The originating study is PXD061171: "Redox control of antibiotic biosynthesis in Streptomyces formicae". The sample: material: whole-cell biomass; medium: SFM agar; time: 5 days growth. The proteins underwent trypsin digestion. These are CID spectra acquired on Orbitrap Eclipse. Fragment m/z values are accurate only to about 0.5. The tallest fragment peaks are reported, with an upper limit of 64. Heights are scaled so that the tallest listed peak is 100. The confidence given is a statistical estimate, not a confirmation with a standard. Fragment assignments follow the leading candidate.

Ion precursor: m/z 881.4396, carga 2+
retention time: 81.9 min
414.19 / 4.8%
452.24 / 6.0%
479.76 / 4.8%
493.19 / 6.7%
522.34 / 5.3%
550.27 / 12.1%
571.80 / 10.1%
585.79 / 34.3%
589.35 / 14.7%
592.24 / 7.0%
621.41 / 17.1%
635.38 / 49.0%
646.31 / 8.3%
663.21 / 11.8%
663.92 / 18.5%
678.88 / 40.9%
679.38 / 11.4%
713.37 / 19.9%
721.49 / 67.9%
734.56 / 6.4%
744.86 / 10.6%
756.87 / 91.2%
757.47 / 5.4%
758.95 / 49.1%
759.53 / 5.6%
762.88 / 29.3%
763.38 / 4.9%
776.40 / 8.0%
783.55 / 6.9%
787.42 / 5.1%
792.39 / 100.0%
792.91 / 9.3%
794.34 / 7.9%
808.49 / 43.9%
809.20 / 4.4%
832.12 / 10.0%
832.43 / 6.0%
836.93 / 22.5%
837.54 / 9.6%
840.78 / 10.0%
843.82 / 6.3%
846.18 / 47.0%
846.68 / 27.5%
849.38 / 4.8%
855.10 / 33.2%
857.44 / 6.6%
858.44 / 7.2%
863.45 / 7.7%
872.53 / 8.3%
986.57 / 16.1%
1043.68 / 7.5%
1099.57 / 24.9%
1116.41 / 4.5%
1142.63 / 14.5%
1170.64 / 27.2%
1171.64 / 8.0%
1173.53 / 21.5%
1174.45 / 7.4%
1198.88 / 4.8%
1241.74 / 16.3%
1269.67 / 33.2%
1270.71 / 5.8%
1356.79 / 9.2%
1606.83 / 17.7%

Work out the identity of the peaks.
{"b1": 452.24, "y5": 493.19, "b7++": 550.27, "b8++": 585.79, "b2": 589.35, "y6": 592.24, "b9++": 635.38, "b3": 646.31, "y7": 663.21, "b10++": 663.92, "b11++": 721.49, "b12++": 756.87, "y8": 776.40, "b13++": 792.39, "prec-H2O++": 872.53, "b6": 986.57, "b7": 1099.57, "y11": 1116.41, "a8": 1142.63, "b8": 1170.64, "b8 isotope": 1171.64, "y12": 1173.53, "y12 isotope": 1174.45, "a9": 1241.74, "b9": 1269.67, "b9 isotope": 1270.71}

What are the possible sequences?
(tmtpro)-FHGPGWLAVGDAAC(cam)
Confidence in the match: 99%

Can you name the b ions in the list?
b1, b2, b3, b6, b7, b8, b9, b10, b11, b12 and b13.